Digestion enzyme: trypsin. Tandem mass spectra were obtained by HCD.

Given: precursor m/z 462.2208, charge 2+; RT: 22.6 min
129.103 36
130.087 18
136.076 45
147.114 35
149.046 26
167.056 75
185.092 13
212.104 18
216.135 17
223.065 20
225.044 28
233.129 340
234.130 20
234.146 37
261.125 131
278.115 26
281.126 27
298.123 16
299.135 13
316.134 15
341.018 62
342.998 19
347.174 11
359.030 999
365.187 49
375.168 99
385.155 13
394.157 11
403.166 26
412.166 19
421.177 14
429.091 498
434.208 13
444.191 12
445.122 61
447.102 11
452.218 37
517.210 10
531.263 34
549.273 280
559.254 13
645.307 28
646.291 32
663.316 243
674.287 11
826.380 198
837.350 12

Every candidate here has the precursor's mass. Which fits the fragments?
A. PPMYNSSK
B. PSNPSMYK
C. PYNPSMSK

The answer is C.

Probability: 99%
Fragment ions:
ion	m/z
y1-H2O+	129.103
y1-NH3+	130.087
imm. Y	136.076
y1+	147.114
int. PS	185.092
int. NP	212.104
y2-H2O+	216.135
a2+	233.129
y2+	234.146
b2+	261.125
int. YN	278.115
int. NPS-H2O	281.126
int. PSM-H2O	298.123
int. NPS	299.135
int. PSM	316.134
a3+	347.174
y3+	365.187
b3+	375.168
int. PSMS	403.166
y4-H2O+	434.208
y4+	452.218
y5-H2O+	531.263
y5+	549.273
b5+	559.254
y6-H2O+	645.307
y6-NH3+	646.291
y6+	663.316
y7+	826.380